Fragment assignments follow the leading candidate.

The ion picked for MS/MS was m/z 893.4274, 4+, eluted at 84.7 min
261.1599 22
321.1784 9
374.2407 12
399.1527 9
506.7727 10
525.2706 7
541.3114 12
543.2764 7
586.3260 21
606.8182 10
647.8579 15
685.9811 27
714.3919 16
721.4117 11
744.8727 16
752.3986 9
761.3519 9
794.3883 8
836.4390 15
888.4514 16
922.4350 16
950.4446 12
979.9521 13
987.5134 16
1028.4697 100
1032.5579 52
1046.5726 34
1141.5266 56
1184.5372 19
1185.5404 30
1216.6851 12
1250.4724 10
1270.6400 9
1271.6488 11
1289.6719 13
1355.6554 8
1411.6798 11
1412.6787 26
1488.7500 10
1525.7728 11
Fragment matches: 321.1784 = y3; 399.1527 = internal PDAD; 525.2706 = b6-H2O; 543.2764 = b6; 685.9811 = y19^3+; 721.4117 = y7; 761.3519 = y21^3+; 836.4390 = y8; 888.4514 = b9-H2O; 922.4350 = y17^2+; 979.9521 = y18^2+; 987.5134 = b10-H2O; 1028.4697 = y19^2+; 1032.5579 = y10; 1141.5266 = y21^2+; 1271.6488 = b13-H2O; 1289.6719 = b13
Top candidate: LGDGSLLYSVVNAPEPDADEEETHPVDLSSLSSK (confidence 90%)
Calculated monoisotopic mass: 3569.6897 Da
Precursor error: -2.6 ppm
Protein: Bromodomain-containing protein 9 (Brd9, Q3UQU0)
Protein's organism: Mus musculus
Precursor neutral mass: 3569.680 Da

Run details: This sample is of Mus musculus origin. Sample details: material: nuclear extract; extract: GFP-trap immunoprecipitate. Proteins were proteolysed with trypsin. MS instrument: Q Exactive HF-X | fragmentation: HCD.